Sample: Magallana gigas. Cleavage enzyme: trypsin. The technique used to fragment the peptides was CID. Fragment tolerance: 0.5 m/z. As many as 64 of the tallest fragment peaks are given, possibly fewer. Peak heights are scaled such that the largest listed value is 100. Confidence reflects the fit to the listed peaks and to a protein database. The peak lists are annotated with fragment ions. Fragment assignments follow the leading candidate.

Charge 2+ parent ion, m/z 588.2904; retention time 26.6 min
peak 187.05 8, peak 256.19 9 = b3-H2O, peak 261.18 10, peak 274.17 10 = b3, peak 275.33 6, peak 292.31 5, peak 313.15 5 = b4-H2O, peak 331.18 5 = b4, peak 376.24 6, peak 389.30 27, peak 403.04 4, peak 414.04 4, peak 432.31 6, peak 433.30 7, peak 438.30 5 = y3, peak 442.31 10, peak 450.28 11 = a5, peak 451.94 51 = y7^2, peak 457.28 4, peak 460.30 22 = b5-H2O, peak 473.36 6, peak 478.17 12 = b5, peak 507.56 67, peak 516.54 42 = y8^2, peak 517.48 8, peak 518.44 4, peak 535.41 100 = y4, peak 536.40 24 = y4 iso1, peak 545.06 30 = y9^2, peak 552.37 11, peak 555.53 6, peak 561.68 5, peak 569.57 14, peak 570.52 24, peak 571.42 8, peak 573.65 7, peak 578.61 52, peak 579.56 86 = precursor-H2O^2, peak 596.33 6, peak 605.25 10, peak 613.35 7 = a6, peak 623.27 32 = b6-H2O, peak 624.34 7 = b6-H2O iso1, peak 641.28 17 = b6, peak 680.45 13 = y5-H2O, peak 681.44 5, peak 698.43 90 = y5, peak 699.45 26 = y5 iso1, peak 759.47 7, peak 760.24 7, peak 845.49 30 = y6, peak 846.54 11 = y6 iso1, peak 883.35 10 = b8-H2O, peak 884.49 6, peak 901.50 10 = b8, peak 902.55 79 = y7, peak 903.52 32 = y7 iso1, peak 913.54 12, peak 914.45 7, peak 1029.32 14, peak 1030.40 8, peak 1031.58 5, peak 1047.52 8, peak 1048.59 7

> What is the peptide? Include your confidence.
#1 SGEGFYPYKK | confident

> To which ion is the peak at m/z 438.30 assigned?
Peak at m/z 438.30, assigned y3: the last 3 residues (YKK), charge 1+.

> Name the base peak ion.
mz=535.41; ion=y4; description=the last 4 residues (PYKK), charge 1+